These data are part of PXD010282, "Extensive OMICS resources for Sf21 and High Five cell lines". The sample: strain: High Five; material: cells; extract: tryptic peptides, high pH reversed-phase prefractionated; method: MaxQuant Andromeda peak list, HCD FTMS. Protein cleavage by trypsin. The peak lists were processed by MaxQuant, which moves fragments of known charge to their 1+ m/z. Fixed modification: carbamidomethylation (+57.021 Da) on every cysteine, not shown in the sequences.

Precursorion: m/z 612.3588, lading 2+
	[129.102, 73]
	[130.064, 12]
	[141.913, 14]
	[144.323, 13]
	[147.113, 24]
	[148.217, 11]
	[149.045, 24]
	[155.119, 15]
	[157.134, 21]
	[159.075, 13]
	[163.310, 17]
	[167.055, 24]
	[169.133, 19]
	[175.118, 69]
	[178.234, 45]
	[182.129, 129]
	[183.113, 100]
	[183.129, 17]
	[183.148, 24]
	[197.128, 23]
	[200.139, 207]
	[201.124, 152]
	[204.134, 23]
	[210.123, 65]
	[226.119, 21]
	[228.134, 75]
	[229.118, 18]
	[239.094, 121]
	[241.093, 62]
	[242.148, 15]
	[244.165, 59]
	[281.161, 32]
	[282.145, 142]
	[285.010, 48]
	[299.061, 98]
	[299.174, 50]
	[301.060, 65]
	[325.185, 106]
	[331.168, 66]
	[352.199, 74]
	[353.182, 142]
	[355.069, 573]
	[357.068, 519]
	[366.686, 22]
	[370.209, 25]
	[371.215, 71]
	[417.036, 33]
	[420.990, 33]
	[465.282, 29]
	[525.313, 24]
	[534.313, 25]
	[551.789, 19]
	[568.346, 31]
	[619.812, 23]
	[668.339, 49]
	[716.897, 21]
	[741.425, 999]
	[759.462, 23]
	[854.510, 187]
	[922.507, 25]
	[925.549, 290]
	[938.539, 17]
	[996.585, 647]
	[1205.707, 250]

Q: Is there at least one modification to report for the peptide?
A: No reportable modification.

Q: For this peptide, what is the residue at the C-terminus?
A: Arginine, written R.

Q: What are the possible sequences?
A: QVAALPQVLER - almost certain, 99%

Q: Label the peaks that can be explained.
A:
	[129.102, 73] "none"
	[130.064, 12] "none"
	[141.913, 14] "none"
	[144.323, 13] "none"
	[147.113, 24] "none"
	[148.217, 11] "none"
	[149.045, 24] "none"
	[155.119, 15] "none"
	[157.134, 21] "none"
	[159.075, 13] "none"
	[163.310, 17] "none"
	[167.055, 24] "none"
	[169.133, 19] "none"
	[175.118, 69] "y1"
	[178.234, 45] "none"
	[182.129, 129] "none"
	[183.113, 100] "none"
	[183.129, 17] "none"
	[183.148, 24] "none"
	[197.128, 23] "none"
	[200.139, 207] "a2"
	[201.124, 152] "none"
	[204.134, 23] "none"
	[210.123, 65] "b2-H2O"
	[226.119, 21] "int(PQ)"
	[228.134, 75] "b2"
	[229.118, 18] "none"
	[239.094, 121] "none"
	[241.093, 62] "none"
	[242.148, 15] "int(VAA)"
	[244.165, 59] "none"
	[281.161, 32] "b3-H2O"
	[282.145, 142] "b3-NH3"
	[285.010, 48] "none"
	[299.061, 98] "none"
	[299.174, 50] "b3"
	[301.060, 65] "none"
	[325.185, 106] "int(PQV)"
	[331.168, 66] "none"
	[352.199, 74] "b4-H2O"
	[353.182, 142] "b4-NH3"
	[355.069, 573] "none"
	[357.068, 519] "none"
	[366.686, 22] "none"
	[370.209, 25] "b4"
	[371.215, 71] "y6++"
	[417.036, 33] "none"
	[420.990, 33] "none"
	[465.282, 29] "b5-H2O"
	[525.313, 24] "none"
	[534.313, 25] "none"
	[551.789, 19] "none"
	[568.346, 31] "none"
	[619.812, 23] "none"
	[668.339, 49] "none"
	[716.897, 21] "none"
	[741.425, 999] "y6"
	[759.462, 23] "none"
	[854.510, 187] "y7"
	[922.507, 25] "none"
	[925.549, 290] "y8"
	[938.539, 17] "none"
	[996.585, 647] "y9"
	[1205.707, 250] "none"

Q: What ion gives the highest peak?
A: It is y6 at m/z 741.425: the last 6 residues (PQVLER), charge 1+.

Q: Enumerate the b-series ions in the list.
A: b2, b3 and b4.

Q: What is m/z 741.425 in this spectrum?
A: The peak at m/z 741.425 belongs to y6, i.e. the last 6 residues (PQVLER), charge 1+.

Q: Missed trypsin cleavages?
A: The peptide contains none.